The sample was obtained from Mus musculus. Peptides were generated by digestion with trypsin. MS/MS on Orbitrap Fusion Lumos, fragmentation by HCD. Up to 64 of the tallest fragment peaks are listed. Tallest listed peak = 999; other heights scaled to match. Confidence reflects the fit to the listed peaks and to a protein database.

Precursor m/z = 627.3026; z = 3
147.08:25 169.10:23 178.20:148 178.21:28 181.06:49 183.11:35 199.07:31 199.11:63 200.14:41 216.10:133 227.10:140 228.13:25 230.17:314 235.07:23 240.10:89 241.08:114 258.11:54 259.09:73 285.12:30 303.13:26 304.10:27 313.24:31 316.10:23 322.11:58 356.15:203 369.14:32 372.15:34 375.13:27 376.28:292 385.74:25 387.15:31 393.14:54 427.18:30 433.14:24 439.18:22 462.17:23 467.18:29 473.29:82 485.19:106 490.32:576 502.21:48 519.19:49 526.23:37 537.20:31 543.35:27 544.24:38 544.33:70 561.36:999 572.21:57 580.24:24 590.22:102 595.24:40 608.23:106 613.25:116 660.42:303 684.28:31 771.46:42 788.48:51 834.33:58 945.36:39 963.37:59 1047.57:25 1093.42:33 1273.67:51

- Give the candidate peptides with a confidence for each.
  SQSSM[Oxidation]APEEEQVANK[TMT6plex] (0.99)

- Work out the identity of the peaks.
  internal-AP at 169.10 | b2-NH3 at 199.07 | internal-PE-CO at 199.11 | internal-QV-CO at 200.14 | b2 at 216.10 | internal-PE at 227.10 | internal-QV at 228.13 | cleaved tag at 230.17 | internal-SM[Oxidation] at 235.07 | internal-EQ-H2O at 240.10 | internal-EE-H2O at 241.08 | internal-EQ at 258.11 | internal-EE at 259.09 | b3-H2O at 285.12 | b3 at 303.13 | internal-SSM[Oxidation]-H2O at 304.10 | internal-SSM[Oxidation] at 322.11 | internal-PEE at 356.15 | internal-EEQ-H2O at 369.14 | b4-H2O at 372.15 | y1 at 376.28 | internal-EEQ at 387.15 | internal-SSM[Oxidation]A at 393.14 | internal-APEE at 427.18 | y2-NH3 at 473.29 | internal-PEEE at 485.19 | y2 at 490.32 | b5-H2O at 519.19 | b5 at 537.20 | y3-H2O at 543.35 | b6-CH4SO at 544.24 | y3-NH3 at 544.33 | y3 at 561.36 | a6 at 580.24 | b6-H2O at 590.22 | b6 at 608.23 | internal-PEEEQ at 613.25 | y4 at 660.42 | y5-NH3 at 771.46 | y5 at 788.48 | b8 at 834.33 | b9-H2O at 945.36 | b9 at 963.37

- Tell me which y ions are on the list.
  y1, y2, y3, y4 and y5.

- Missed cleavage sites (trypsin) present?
  Count: 0.